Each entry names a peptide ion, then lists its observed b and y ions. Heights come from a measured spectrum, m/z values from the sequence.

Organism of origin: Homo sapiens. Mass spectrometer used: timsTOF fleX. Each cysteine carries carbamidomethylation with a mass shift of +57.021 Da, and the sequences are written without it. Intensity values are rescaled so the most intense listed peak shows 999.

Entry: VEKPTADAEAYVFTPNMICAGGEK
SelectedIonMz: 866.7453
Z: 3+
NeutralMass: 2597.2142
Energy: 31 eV
x: [538.747, 588.283, 621.266, 626.351, 637.817, 662.805, 711.351, 712.339, 761.875, 793.871, 865.391, 867.423, 941.457, 979.434, 989.485, 1076.486, 1175.558, 1177.534, 1274.626]
y: [749, 685, 435, 370, 701, 81, 604, 564, 999, 419, 290, 572, 346, 242, 314, 556, 89, 234, 338]
label: ["y10²⁺", "b11²⁺", "y6", "b6", "b12²⁺", "y12²⁺", "b13²⁺", "y13²⁺", "b14²⁺", "y14²⁺", "y8", "b16²⁺", "b9", "y9", "b18²⁺", "y10", "b11", "y11", "b12"]

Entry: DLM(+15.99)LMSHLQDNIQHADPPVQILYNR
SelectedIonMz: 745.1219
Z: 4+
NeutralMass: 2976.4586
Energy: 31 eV
x: [229.118, 289.162, 339.700, 376.154, 403.730, 452.225, 550.317, 565.309, 600.773, 620.278, 657.794, 678.393, 806.452, 844.369, 882.414, 889.471, 905.520, 939.927, 988.454, 1036.980, 1086.514, 1099.626, 1150.544, 1207.086, 1214.653]
y: [444, 350, 305, 416, 383, 450, 833, 999, 172, 228, 488, 816, 660, 100, 122, 311, 311, 427, 527, 350, 377, 283, 372, 266, 205]
label: ["b2", "y2", "y5²⁺", "b3", "y6²⁺", "y3", "y9²⁺", "y4", "b10²⁺", "b5", "b11²⁺", "y5", "y6", "b7", "b15²⁺", "y15²⁺", "y7", "b16²⁺", "b17²⁺", "b18²⁺", "b19²⁺", "y9", "b20²⁺", "b21²⁺", "y10"]

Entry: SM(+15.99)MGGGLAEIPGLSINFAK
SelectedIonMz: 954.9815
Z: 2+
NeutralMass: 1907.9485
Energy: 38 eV
x: [592.345, 650.264, 721.301, 849.483, 850.343, 946.536, 963.427, 1059.620, 1259.699, 1317.618, 1486.826, 1543.848]
y: [982, 356, 999, 508, 762, 694, 982, 169, 372, 186, 339, 965]
label: ["y5", "b7", "b8", "y8", "b9", "y9", "b10", "y10", "y12", "b14", "y15", "y16"]

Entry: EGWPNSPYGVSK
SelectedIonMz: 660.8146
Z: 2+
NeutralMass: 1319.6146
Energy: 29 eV
x: [373.151, 390.235, 470.203, 650.351, 737.383, 851.426, 948.479, 1087.484, 1134.558]
y: [656, 427, 302, 468, 427, 354, 999, 562, 302]
label: ["b3", "y4", "b4", "y6", "y7", "y8", "y9", "b10", "y10"]

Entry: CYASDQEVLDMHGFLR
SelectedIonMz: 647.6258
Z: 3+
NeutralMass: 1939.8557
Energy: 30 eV
x: [324.101, 395.138, 435.271, 492.293, 494.755, 544.289, 597.197, 608.811, 629.352, 672.840, 725.256, 725.292, 730.354, 760.392, 773.870, 809.388, 854.299, 875.419, 890.920, 953.367, 988.503, 1087.572, 1181.478, 1216.614, 1459.700, 1546.732]
y: [46, 401, 162, 254, 431, 390, 228, 385, 167, 350, 46, 284, 365, 127, 431, 999, 127, 172, 304, 289, 659, 365, 259, 51, 46, 46]
label: ["b2", "b3", "y3", "y4", "y8²⁺", "y9²⁺", "b5", "y10²⁺", "y5", "y11²⁺", "b6", "b12²⁺", "y12²⁺", "y6", "y13²⁺", "y14²⁺", "b7", "y7", "y15²⁺", "b8", "y8", "y9", "b10", "y10", "y12", "y13"]

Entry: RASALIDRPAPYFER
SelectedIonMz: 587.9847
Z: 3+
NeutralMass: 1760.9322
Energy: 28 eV
x: [442.259, 499.299, 518.272, 575.786, 612.383, 614.293, 711.346, 727.410, 794.418, 879.436]
y: [155, 900, 760, 295, 436, 746, 746, 492, 915, 999]
label: ["b8²⁺", "b5", "y8²⁺", "y9²⁺", "b6", "y4", "y5", "b7", "b14²⁺", "y7"]

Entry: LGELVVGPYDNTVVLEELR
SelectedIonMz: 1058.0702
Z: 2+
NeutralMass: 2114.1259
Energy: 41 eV
x: [413.239, 512.308, 546.288, 611.376, 659.372, 668.398, 765.451, 1072.600, 1187.627, 1350.690, 1447.743, 1504.764, 1698.895]
y: [818, 596, 605, 999, 282, 797, 555, 111, 192, 525, 363, 91, 192]
label: ["b4", "b5", "y4", "b6", "y5", "b7", "b8", "y9", "y10", "y11", "y12", "y13", "b16"]

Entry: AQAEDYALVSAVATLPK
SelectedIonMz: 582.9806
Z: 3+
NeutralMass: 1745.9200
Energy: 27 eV
x: [529.334, 628.403, 678.273, 699.440, 749.310, 786.472, 862.394, 885.540, 961.463, 998.624]
y: [95, 999, 114, 590, 266, 200, 390, 190, 514, 114]
label: ["y5", "y6", "b6", "y7", "b7", "y8", "b8", "y9", "b9", "y10"]

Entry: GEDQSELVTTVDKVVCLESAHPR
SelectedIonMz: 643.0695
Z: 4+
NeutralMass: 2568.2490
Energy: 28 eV
x: [430.157, 485.232, 567.300, 646.231, 759.316, 856.443, 905.978, 969.457, 1027.041, 1070.557]
y: [311, 784, 924, 548, 473, 999, 719, 677, 591, 473]
label: ["b4", "y8²⁺", "y5", "b6", "b7", "y15²⁺", "y16²⁺", "y8", "y18²⁺", "y19²⁺"]

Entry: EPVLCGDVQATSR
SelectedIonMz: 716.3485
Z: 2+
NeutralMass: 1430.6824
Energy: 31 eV
x: [326.171, 363.199, 439.255, 562.294, 599.286, 661.363, 776.390, 833.411, 870.403, 993.442, 1106.526, 1205.594]
y: [680, 999, 666, 902, 444, 430, 402, 597, 305, 583, 583, 555]
label: ["b3", "y3", "b4", "y5", "b5", "y6", "y7", "y8", "b8", "y9", "y10", "y11"]